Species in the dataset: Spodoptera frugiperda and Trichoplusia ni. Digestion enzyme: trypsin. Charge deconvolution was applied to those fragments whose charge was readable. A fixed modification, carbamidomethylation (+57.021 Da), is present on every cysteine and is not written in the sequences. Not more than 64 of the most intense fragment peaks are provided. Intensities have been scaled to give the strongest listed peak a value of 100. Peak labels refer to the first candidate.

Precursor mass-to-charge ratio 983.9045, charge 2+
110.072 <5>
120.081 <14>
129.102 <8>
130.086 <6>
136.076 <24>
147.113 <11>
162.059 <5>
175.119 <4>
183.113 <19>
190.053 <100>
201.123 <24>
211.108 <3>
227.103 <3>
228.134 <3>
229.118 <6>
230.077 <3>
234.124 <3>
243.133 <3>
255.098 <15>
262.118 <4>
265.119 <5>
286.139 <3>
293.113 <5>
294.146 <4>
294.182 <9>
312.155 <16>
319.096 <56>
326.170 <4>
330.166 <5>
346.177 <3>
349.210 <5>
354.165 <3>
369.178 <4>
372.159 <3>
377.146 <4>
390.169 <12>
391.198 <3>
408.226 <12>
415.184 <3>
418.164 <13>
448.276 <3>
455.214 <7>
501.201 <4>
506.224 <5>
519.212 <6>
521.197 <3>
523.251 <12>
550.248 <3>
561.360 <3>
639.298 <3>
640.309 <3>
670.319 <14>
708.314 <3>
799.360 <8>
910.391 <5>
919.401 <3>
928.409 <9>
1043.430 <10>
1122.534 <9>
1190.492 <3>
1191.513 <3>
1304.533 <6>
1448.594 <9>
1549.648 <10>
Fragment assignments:
147.113  y1 +K
294.182  y2 +F
408.226  y3 +N
523.251  y4 +D
670.319  y5 +F
799.360  y6 +E
928.409  y7 +E
1043.430  y8 +D
1190.492  y9 +F
1304.533  y10 +N
1448.594  y12 +GS
1549.648  y13 +T
190.053  b1 +(ac)-M(ox)
319.096  b2 +E
418.164  b3 +V
519.212  b4 +T
129.102  y1-H2O
130.086  y1-NH3
391.198  y3-NH3
506.224  y4-NH3
910.391  y7-H2O
255.098  b2-CH4SO
354.165  b3-CH4SO
455.214  b4-CH4SO
501.201  b4-H2O
162.059  a1
390.169  a3
183.113  int(VT-H2O)
201.123  int(VT)
211.108  int(EV-H2O)
229.118  int(EV)
230.077  int(DN)
234.124  int(NF-CO)
262.118  int(NF)
312.155  int(EVT-H2O)
330.166  int(EVT)
377.146  int(NFD)
120.081  Imm-F
Interpretation: (ac)-M(ox)EVTGSNFDEEFDNFK
P(correct): 0.99
Chemical formula: C85H119N19O33S | Calculated mass: 1965.7938 Da | Intensity explained: 80% | Bonds covered: 14 of 15 | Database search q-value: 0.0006 | Precursor neutral mass: 1965.794 Da | Residues the ladder does not order: G5-S6